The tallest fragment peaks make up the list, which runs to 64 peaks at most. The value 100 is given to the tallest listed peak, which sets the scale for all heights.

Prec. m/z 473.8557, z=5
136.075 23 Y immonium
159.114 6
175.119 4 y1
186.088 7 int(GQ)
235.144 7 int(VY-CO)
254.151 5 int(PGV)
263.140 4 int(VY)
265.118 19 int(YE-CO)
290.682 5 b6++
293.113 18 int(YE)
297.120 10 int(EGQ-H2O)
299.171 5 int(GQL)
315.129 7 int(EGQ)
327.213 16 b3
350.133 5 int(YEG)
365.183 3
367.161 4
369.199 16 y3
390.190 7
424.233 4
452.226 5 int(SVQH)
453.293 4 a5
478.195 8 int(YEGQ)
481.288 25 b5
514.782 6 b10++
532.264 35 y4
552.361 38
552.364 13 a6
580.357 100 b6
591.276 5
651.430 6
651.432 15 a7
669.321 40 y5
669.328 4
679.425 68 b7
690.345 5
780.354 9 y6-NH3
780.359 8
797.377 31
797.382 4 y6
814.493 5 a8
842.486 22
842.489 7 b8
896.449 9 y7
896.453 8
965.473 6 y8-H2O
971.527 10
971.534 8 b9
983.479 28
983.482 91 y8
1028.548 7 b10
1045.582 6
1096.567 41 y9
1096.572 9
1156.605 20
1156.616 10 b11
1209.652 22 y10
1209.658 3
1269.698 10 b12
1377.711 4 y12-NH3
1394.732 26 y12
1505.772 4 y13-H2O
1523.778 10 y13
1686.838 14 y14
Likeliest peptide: GLRPGVVYEGQLISVQHYGHR
Confidence: very high
Alternative assignments: n/a
Modified residues: none; Neutral mass: 2364.242 Da; Stretches of unproven order: G1-R3, P4-G5, G19-H20

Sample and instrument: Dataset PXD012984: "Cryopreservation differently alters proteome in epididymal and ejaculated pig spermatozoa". Organism: Sus scrofa domesticus. Experimental condition: material: spermatozoa. Digestion was done with trypsin. MS instrument: TripleTOF 5600.